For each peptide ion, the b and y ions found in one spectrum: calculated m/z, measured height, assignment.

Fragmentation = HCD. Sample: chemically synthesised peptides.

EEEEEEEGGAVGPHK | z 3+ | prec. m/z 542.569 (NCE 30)
147.1128	28	y(1)
259.0925	99	b(2)
269.1608	17	y(5)²⁺
284.1717	12	y(2)
304.6794	4	y(6)²⁺
333.1901	12	y(7)²⁺
361.7008	44	y(8)²⁺
381.2245	20	y(3)
388.1351	16	b(3)
426.2221	37	y(9)²⁺
438.2459	95	y(4)
490.7434	44	y(10)²⁺
517.1777	10	b(4)
555.2647	56	y(11)²⁺
608.3515	15	y(6)
619.7860	41	y(12)²⁺
646.2202	7	b(5)
665.3729	34	y(7)
684.3073	44	y(13)²⁺
722.3944	100	y(8)
775.2628	7	b(6)
851.4370	38	y(9)
980.4796	14	y(10)
1109.5222	7	y(11)

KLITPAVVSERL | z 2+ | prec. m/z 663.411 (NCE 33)
132.1019	1	y(1)
242.1863	14	b(2)
288.2030	7	y(2)
355.2704	19	b(3)
417.2456	1	y(3)
435.7558	10	y(8)²⁺
456.3181	19	b(4)
486.2797	3	y(9)²⁺
504.2776	5	y(4)
553.3708	1	b(5)
597.8639	1	b(11)²⁺
603.3461	8	y(5)
624.4079	1	b(6)
702.4145	6	y(6)
773.4516	7	y(7)
822.5447	1	b(8)
870.5043	100	y(8)
971.5520	48	y(9)
1084.6361	41	y(10)
1197.7201	15	y(11)

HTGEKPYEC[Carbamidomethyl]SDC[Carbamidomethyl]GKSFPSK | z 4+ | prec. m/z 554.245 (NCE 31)
147.1128	62	y(1)
234.1448	30	y(2)
239.1139	63	b(2)
331.1976	50	y(3)
425.1779	27	b(4)
455.7262	100	y(8)²⁺
551.7347	17	b(9)²⁺
553.2729	50	b(5)
565.2980	48	y(5)
636.7710	23	y(11)²⁺
652.7642	56	b(11)²⁺
659.2890	67	y(17)³⁺
689.9560	24	b(18)³⁺
692.9716	93	y(18)³⁺
701.2923	42	y(12)²⁺
750.4145	25	y(7)
761.2903	22	b(13)²⁺
782.8240	30	y(13)²⁺
831.3503	67	y(14)²⁺

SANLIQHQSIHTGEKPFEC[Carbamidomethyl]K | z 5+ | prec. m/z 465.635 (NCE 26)
147.1128	13	y(1)
159.0764	53	b(2)
273.1194	6	b(3)
307.1435	24	y(2)
340.6573	36	y(5)²⁺
411.5291	13	y(10)³⁺
449.2238	5	y(11)³⁺
478.2345	5	y(12)³⁺
497.7368	6	y(8)²⁺
548.2606	33	y(9)²⁺
566.6070	76	y(14)³⁺
609.2932	19	y(15)³⁺
616.7900	15	y(10)²⁺
646.9879	100	y(16)³⁺
673.3321	6	y(11)²⁺
673.3412	6	b(18)³⁺
680.3073	32	y(5)
684.6826	17	y(17)³⁺
716.8481	7	y(12)²⁺
780.8774	6	y(13)²⁺
849.4069	26	y(14)²⁺